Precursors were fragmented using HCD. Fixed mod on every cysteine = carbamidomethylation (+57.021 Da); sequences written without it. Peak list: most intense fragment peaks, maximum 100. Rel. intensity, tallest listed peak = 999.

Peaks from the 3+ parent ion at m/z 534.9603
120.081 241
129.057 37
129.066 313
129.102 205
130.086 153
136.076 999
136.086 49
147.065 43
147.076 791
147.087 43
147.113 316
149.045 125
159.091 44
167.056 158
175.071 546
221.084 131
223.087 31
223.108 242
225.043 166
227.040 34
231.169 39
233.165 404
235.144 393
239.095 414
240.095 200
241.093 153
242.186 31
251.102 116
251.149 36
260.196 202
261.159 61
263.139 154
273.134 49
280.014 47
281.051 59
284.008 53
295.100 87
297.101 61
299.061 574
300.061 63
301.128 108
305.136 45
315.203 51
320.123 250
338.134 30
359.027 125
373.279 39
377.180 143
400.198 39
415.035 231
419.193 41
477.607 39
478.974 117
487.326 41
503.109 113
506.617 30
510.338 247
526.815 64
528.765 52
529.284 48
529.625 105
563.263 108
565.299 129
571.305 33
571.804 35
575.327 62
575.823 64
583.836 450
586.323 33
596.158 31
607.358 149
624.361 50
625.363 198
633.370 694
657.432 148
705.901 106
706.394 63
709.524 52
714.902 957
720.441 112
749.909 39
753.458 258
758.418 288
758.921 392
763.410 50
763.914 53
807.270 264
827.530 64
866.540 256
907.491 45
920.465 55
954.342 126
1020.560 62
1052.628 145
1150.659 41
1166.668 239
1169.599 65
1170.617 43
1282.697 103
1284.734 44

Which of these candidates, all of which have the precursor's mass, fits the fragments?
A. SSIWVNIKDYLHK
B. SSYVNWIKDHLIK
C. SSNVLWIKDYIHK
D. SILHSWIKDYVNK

Candidate B: SSYVNWIKDHLIK. Per candidate, the matched b and y ions number 4 for A, 16 for B, 4 for C and 3 for D.

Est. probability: 0.99
Annotated peaks:
147.113	y1
260.196	y2
373.279	y3
510.338	y4
625.363	y5
753.458	y6
866.540	y7
1052.628	y8
526.815	y8++
1166.668	y9
583.836	y9++
633.370	y10++
714.902	y11++
758.418	y12++
175.071	b2
338.134	b3
129.102	y1-H2O
130.086	y1-NH3
242.186	y2-H2O
607.358	y5-H2O
575.327	y9-NH3++
624.361	y10-H2O++
705.901	y11-H2O++
706.394	y11-NH3++
749.909	y12-NH3++
320.123	b3-H2O
419.193	b4-H2O
147.076	a2
529.284	prec-NH3+++
223.108	SY-CO internal
235.144	YV-CO internal
251.102	SY internal
251.149	HL internal
263.139	YV internal
273.134	NW-CO internal
301.128	NW internal
377.180	YVN internal
400.198	VNW internal
563.263	YVNW internal
136.076	immonium Y
159.091	immonium W
758.921	y12++ isotope